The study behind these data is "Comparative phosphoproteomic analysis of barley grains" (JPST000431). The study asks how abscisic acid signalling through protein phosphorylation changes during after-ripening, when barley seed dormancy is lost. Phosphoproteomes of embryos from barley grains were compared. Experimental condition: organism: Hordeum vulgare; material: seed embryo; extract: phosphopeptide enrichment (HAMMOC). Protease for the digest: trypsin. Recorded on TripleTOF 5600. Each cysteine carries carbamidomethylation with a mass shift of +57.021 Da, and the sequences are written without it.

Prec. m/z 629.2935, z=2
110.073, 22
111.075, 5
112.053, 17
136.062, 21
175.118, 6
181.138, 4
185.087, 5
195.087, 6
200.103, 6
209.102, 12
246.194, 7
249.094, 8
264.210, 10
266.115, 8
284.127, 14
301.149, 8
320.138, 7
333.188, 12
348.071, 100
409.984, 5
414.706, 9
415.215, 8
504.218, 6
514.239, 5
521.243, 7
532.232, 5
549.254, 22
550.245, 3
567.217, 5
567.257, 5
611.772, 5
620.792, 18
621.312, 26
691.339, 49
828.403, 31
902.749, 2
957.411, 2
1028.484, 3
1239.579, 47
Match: ETAQHAASETGR, 0.90
Molecular formula: C49H80N18O21
Mass error: -1.7 ppm
Share of listed intensity explained: 38%
Order taken from the database: E1-Q4, S8-E9, T10-G11
Interpreted peaks:
110.073, 22 imm(H)
111.075, 5 imm(H) isotope
112.053, 17 ?
136.062, 21 ?
175.118, 6 y1
181.138, 4 ?
185.087, 5 ?
195.087, 6 ?
200.103, 6 ?
209.102, 12 ?
246.194, 7 ?
249.094, 8 ?
264.210, 10 ?
266.115, 8 ?
284.127, 14 b3-H2O
301.149, 8 int(TAQ)
320.138, 7 ?
333.188, 12 y3
348.071, 100 ?
409.984, 5 ?
414.706, 9 y8++
415.215, 8 ?
504.218, 6 ?
514.239, 5 ?
521.243, 7 ?
532.232, 5 y5-NH3
549.254, 22 y5
550.245, 3 ?
567.217, 5 ?
567.257, 5 b5
611.772, 5 ?
620.792, 18 parent-NH3++
621.312, 26 ?
691.339, 49 y7
828.403, 31 y8
902.749, 2 ?
957.411, 2 ?
1028.484, 3 ?
1239.579, 47 ?